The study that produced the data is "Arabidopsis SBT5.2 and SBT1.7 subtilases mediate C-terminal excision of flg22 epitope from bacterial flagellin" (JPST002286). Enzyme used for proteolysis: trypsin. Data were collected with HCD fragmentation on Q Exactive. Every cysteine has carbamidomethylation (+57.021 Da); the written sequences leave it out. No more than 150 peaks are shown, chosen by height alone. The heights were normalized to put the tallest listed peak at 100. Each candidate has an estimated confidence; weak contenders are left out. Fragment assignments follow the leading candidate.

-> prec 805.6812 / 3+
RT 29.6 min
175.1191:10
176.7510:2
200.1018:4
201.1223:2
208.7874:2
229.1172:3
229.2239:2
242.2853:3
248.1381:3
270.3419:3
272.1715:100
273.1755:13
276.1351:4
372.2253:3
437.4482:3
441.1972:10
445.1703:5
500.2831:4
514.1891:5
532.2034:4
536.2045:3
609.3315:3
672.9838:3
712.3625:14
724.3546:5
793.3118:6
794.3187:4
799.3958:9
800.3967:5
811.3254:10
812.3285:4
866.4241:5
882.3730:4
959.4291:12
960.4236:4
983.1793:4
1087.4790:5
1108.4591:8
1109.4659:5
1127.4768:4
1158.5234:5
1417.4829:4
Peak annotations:
175.1191 → y1
200.1018 → int AQ
201.1223 → int DI-CO
229.1172 → int DI
248.1381 → a2
272.1715 → y2
273.1755 → y2 isotope
276.1351 → b2
441.1972 → int PDLD
445.1703 → b4-NH3
500.2831 → y4
532.2034 → b5-NH3
712.3625 → y6
793.3118 → b7-H2O
794.3187 → b7-H2O isotope
799.3958 → y7
800.3967 → y7 isotope
811.3254 → b7
812.3285 → b7 isotope
959.4291 → y8
1087.4790 → y9
1108.4591 → b10-H2O
1109.4659 → b10-H2O isotope
1158.5234 → y10
Suggested sequence: QFEGSFDIDSMAQCSPDLDPR - very strong
PTMs: only the fixed ones; Elemental formula: C101H151N27O38S2; Mass error: +2.6 ppm; Share of listed intensity explained: 80%; Residues the ladder does not order: Q1-F2, E3-D7, I8-M11, P16-D17, L18-D19